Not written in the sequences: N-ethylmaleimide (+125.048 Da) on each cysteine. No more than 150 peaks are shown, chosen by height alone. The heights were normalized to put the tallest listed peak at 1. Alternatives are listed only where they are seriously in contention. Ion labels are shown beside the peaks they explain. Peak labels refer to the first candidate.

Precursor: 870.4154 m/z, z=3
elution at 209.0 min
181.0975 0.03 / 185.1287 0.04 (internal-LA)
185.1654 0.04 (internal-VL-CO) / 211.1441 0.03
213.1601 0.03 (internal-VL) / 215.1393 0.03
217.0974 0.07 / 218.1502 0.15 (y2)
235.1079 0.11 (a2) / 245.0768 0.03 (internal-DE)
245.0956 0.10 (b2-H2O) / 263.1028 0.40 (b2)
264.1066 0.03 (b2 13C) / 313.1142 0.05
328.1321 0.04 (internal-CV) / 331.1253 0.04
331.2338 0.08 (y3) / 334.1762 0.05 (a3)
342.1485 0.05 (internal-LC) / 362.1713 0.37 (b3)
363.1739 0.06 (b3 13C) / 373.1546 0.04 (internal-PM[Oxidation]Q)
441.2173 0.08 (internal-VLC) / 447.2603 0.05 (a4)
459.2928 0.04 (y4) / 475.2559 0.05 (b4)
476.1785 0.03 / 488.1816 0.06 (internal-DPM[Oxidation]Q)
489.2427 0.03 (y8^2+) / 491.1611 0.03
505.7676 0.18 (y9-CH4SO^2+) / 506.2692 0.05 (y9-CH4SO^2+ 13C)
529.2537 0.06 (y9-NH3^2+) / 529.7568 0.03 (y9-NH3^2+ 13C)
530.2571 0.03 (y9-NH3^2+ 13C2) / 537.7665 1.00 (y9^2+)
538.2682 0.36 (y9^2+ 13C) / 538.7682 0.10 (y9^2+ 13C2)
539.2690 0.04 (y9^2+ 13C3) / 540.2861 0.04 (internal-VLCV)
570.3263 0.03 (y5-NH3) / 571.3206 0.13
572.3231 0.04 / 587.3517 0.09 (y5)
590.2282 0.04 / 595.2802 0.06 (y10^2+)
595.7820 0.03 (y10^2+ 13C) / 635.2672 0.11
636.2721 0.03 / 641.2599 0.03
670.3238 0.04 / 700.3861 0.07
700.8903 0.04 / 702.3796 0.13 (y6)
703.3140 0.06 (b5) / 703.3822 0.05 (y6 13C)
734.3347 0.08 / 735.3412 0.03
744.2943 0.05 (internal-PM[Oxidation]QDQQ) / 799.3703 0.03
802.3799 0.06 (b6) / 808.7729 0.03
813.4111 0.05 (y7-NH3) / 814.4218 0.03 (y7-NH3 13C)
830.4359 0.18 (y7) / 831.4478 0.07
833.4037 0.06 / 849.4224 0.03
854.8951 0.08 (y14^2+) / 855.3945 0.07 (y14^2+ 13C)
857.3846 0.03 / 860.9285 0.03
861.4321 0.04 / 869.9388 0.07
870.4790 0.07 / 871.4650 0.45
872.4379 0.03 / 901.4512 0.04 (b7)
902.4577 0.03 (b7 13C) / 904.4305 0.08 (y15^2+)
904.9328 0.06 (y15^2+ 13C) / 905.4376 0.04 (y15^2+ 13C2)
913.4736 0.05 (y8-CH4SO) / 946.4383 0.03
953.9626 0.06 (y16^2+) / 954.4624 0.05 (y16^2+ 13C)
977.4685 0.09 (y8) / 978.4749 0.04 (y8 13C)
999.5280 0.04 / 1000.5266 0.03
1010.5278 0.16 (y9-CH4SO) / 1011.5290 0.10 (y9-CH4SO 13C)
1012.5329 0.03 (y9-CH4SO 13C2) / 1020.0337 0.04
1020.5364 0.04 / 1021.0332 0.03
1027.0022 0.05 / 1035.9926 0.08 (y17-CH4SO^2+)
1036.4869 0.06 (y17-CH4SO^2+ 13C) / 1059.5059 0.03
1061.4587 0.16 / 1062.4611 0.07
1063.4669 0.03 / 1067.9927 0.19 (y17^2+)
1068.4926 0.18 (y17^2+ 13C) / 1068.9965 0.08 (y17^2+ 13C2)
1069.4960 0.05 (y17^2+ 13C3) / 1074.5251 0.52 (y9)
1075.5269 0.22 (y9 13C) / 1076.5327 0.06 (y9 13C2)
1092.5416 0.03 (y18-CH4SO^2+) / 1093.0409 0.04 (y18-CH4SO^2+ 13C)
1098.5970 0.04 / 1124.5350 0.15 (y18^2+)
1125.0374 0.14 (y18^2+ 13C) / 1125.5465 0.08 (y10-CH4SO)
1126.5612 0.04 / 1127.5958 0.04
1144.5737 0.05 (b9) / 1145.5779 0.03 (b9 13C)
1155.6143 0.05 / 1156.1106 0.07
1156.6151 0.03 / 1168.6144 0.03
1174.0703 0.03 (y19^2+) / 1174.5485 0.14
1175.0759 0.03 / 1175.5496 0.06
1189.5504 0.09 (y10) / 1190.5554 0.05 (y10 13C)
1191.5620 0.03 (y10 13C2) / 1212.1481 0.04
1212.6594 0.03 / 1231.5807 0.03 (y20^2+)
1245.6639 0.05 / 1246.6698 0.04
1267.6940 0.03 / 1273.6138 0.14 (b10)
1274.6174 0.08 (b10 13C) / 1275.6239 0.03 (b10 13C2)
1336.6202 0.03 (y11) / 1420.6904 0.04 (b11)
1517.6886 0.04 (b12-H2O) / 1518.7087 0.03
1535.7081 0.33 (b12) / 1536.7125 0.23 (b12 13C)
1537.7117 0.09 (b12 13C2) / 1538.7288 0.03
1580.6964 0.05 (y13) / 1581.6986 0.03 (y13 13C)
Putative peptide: FDVLCVVKDEFDPM[Oxidation]QDQQLAK - 0.99
Mods: oxidation on M14; Molecular formula: C115H177N27O38S2; Theoretical neutral mass: 2608.2189 Da; Error: +2.1 ppm; Bond coverage: 19 of 20; Protein: DNA replication licensing factor Mcm2 (Mcm2, P49735); Residues: 642-662; Measured neutral mass: 2608.224 Da

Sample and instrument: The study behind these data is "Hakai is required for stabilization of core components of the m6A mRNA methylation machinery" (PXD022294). The origin of the sample is Drosophila melanogaster. Recorded for this sample: strain: S2R+; material: cells; genotype: control knockdown (lacZ dsRNA). Protease for the digest: trypsin. Data were collected with HCD fragmentation on Q Exactive Plus.